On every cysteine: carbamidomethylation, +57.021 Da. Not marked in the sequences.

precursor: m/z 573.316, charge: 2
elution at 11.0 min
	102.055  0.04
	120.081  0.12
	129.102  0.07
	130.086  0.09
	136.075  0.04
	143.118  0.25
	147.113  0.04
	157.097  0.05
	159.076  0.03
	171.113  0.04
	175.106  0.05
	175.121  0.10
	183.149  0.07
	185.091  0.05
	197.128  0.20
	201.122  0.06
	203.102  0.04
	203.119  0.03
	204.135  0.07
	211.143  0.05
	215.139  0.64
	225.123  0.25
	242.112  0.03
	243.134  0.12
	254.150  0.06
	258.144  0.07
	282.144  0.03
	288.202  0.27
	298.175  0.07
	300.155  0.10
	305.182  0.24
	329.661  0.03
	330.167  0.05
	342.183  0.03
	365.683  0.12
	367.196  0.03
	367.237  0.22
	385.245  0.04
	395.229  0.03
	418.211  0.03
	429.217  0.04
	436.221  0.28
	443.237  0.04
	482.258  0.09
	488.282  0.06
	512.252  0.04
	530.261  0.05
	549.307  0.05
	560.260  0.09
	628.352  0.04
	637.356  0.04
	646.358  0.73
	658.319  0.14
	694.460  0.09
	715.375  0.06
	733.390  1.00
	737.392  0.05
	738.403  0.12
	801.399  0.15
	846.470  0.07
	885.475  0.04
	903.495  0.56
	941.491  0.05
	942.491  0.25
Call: ELGISPIMTGK, high, 99%
PTMs: none; Elemental formula: C50H88N12O16S; Calculated mass: 1144.6162 Da; Matched intensity: 71%; Backbone bonds with an ion: 9 of 10; Observed mass: 1144.617 Da
Peak assignments:
	102.055  0.04 a1
	120.081  0.12 none
	129.102  0.07 y1-H2O
	130.086  0.09 y1-NH3
	136.075  0.04 none
	143.118  0.25 internal LG-CO
	147.113  0.04 y1
	157.097  0.05 internal SP-CO
	159.076  0.03 internal TG
	171.113  0.04 internal LG
	175.106  0.05 none
	175.121  0.10 none
	183.149  0.07 internal PI-CO
	185.091  0.05 internal SP
	197.128  0.20 none
	201.122  0.06 internal IS
	203.102  0.04 none
	203.119  0.03 none
	204.135  0.07 y2
	211.143  0.05 internal PI
	215.139  0.64 a2
	225.123  0.25 b2-H2O
	242.112  0.03 none
	243.134  0.12 b2
	254.150  0.06 none
	258.144  0.07 internal GIS
	282.144  0.03 b3-H2O
	288.202  0.27 none
	298.175  0.07 internal ISP
	300.155  0.10 b3
	305.182  0.24 y3
	329.661  0.03 none
	330.167  0.05 none
	342.183  0.03 internal PIM
	365.683  0.12 none
	367.196  0.03 y7^2
	367.237  0.22 none
	385.245  0.04 none
	395.229  0.03 b4-H2O
	418.211  0.03 y4-H2O
	429.217  0.04 internal SPIM
	436.221  0.28 y4
	443.237  0.04 none
	482.258  0.09 b5-H2O
	488.282  0.06 none
	512.252  0.04 none
	530.261  0.05 none
	549.307  0.05 y5
	560.260  0.09 none
	628.352  0.04 y6-H2O
	637.356  0.04 none
	646.358  0.73 y6
	658.319  0.14 none
	694.460  0.09 none
	715.375  0.06 y7-H2O
	733.390  1.00 y7
	737.392  0.05 none
	738.403  0.12 none
	801.399  0.15 none
	846.470  0.07 y8
	885.475  0.04 none
	903.495  0.56 y9
	941.491  0.05 none
	942.491  0.25 b9

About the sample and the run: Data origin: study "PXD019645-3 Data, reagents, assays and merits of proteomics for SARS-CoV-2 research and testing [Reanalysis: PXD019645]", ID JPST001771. Recorded for this sample: material: cells. The sample was digested using trypsin. Recorded on Orbitrap Fusion Lumos.